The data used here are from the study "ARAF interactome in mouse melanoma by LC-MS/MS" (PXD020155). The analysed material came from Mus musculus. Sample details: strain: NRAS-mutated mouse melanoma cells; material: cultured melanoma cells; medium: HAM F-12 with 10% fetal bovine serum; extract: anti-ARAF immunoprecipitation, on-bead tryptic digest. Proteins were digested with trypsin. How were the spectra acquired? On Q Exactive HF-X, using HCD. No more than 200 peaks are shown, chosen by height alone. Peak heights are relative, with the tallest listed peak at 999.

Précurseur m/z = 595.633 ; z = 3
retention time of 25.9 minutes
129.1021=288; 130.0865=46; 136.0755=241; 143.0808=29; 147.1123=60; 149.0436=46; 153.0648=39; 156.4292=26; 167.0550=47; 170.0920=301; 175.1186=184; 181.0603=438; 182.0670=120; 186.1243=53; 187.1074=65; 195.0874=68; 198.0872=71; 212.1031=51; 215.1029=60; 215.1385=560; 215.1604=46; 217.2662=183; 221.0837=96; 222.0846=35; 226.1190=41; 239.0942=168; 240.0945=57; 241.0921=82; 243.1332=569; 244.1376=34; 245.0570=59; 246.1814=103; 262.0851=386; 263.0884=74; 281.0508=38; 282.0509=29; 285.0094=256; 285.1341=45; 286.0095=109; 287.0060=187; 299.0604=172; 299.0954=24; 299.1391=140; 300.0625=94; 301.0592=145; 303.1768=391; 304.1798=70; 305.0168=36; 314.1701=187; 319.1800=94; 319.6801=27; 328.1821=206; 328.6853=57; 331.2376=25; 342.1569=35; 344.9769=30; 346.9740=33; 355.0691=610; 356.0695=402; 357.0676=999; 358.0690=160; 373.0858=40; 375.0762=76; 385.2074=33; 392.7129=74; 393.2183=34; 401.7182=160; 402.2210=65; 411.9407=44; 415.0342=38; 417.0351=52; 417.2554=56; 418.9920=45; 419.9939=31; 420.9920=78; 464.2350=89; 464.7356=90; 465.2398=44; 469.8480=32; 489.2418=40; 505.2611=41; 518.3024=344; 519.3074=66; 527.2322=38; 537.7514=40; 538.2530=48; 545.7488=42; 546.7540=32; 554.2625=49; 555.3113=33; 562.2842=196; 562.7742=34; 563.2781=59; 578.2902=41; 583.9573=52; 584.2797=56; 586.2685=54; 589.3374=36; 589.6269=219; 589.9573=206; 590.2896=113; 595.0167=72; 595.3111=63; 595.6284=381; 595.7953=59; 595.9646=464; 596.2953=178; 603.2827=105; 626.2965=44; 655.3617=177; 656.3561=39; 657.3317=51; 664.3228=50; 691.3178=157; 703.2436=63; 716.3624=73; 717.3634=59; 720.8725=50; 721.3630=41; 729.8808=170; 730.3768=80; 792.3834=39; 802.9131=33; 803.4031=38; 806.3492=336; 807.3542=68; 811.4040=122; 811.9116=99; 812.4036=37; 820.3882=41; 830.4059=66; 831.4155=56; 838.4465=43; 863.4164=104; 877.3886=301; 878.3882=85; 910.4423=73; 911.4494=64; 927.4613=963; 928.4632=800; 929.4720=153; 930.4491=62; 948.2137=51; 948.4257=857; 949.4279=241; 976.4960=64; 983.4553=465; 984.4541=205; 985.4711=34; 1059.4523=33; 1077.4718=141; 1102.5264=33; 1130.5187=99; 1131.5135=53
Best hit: YYTRLGNDFHTNKR
Est. probability: 0.99
Modifications: none
Elemental formula: C79H117N25O23
Calculated monoisotopic mass: 1783.8754 Da
Matched intensity: 24%
Backbone bonds with an ion: 8 of 13
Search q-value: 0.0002
Neutral mass: 1783.877 Da
Order taken from the database: T3-R4, L5-D8, N12-K13
Fragment annotation:
983.4553 → b8
595.9646 → prec(3+) 13C
595.6284 → prec(3+)
518.3024 → y4
136.0755 → Imm-Y
589.6269 → prec-H2O(3+)
328.1821 → y5(2+)
589.9573 → prec-H2O(3+) 13C
984.4541 → b8 13C
175.1186 → y1
596.2953 → prec(3+) 13C2
655.3617 → y5
729.8808 → y12(2+)
401.7182 → y6(2+)
299.1391 → a2
811.4040 → y13(2+)
590.2896 → prec-H2O(3+) 13C2
811.9116 → y13(2+) 13C
1130.5187 → b9
319.1800 → y5-H2O(2+)
730.3768 → y12(2+) 13C
392.7129 → y6-H2O(2+)
519.3074 → y4 13C
402.2210 → y6(2+) 13C
328.6853 → y5(2+) 13C
417.2554 → y3
584.2797 → b4
1131.5135 → b9 13C
720.8725 → y12-H2O(2+)
721.3630 → y12-NH3(2+)
393.2183 → y6-H2O(2+) 13C
1102.5264 → a9
319.6801 → y5-H2O(2+) 13C